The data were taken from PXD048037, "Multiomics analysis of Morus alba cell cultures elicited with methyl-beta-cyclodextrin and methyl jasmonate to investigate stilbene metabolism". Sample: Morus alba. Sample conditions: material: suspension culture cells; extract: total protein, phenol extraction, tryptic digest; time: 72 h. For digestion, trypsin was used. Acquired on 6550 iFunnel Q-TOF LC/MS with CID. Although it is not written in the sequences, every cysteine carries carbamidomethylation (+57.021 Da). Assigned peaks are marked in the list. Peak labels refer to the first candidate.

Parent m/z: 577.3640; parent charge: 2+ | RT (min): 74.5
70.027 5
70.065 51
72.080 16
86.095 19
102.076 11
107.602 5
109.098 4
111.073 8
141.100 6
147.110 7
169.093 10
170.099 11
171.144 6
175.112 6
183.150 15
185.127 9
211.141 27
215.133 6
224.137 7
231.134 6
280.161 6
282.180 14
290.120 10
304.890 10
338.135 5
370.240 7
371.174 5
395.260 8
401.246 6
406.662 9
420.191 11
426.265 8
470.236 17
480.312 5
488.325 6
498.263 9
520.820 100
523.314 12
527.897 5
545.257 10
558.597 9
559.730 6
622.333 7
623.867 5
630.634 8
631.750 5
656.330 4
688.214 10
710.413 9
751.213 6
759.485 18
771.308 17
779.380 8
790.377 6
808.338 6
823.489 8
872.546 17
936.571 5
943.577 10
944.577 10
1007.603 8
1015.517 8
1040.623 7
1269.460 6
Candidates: unassigned
Neutral mass: 1152.713 Da